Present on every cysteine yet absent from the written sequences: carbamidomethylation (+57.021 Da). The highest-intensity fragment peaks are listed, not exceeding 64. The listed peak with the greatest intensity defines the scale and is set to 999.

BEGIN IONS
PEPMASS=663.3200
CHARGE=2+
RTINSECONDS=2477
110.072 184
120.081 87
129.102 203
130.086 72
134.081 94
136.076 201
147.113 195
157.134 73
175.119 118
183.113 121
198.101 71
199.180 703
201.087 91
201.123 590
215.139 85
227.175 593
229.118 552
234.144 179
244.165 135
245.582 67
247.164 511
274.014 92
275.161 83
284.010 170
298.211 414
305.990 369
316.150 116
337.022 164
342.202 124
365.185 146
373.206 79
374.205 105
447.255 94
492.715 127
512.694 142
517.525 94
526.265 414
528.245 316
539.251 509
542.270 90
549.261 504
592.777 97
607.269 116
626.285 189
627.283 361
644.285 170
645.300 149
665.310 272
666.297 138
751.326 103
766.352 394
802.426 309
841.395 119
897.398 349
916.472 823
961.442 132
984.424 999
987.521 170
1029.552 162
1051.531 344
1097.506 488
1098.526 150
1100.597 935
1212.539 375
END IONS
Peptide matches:
1) IDLSMTHYMSK [fairly confident]
Modifications: none
Elemental formula: C57H92N14O18S2
Matched intensity: 40%
Taxon: Homo sapiens
Precursor neutral mass: 1324.625 Da
Fragment assignments:
110.07	H immonium
129.10	y1-H2O
130.09	y1-NH3
136.08	Y immonium
147.11	y1
201.12	a2
229.12	b2
234.14	y2
316.15	internal-DLS
342.20	b3
365.19	y3
492.72	y8++
528.25	y4
542.27	b5-H2O
549.26	y9++
665.31	y5
766.35	y6
897.40	y7
961.44	b8
984.42	y8
1097.51	y9
1212.54	y10

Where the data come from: Species of origin: Homo sapiens. Fragmentation technique: HCD.